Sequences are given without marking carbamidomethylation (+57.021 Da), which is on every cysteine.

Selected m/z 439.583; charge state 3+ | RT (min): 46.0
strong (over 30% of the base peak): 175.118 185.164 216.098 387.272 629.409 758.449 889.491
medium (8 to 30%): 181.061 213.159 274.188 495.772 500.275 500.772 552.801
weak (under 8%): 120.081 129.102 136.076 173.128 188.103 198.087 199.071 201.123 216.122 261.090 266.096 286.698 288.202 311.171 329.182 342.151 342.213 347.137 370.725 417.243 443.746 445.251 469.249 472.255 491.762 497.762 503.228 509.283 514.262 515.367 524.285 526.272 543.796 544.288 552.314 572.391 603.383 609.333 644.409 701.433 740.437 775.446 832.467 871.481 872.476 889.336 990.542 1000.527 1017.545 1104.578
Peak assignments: 173.128 is int LS-CO, 175.118 is y(1), 185.164 is a(2), 188.103 is int SQ-CO, 198.087 is int SQ-H2O, 201.123 is int LS, 213.159 is b(2), 216.098 is int SQ, 261.090 is int ME, 274.188 is y(2), 311.171 is int LSQ-H2O, 329.182 is int LSQ, 347.137 is int SQM, 370.725 is y(5)-H2O++, 387.272 is y(3), 445.251 is y(6)++, 500.275 is y(7)-H2O++, 500.772 is y(7)-NH3++, 503.228 is int MEK[GG], 509.283 is y(7)++, 543.796 is y(8)-H2O++, 544.288 is y(8)-NH3++, 552.801 is y(8)++, 609.333 is y(9)++, 629.409 is y(4), 740.437 is y(5)-H2O, 758.449 is y(5), 871.481 is y(6)-H2O, 872.476 is y(6)-NH3, 889.491 is y(6), 1000.527 is y(7)-NH3, 1017.545 is y(7), 1104.578 is y(8)
First choice: VLSQMEK[GG]IVR
Confidence: confident
Calculated mass: 1315.7282 Da | Intensity explained: 79% | From protein: Aspartate aminotransferase, cytoplasmic (Got1, P05201) | Measured neutral mass: 1315.727 Da | Order not shown by the fragments: none

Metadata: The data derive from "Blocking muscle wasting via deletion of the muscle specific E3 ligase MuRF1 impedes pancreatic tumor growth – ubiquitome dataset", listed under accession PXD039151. The analysed material came from Mus musculus. Experimental condition: material: tibialis anterior muscle (pooled); extract: diGly (K-ε-GG) ubiquitin remnant peptide enrichment. Proteins were subjected to digestion with trypsin. Instrument: Orbitrap Fusion Lumos (fragmentation by HCD).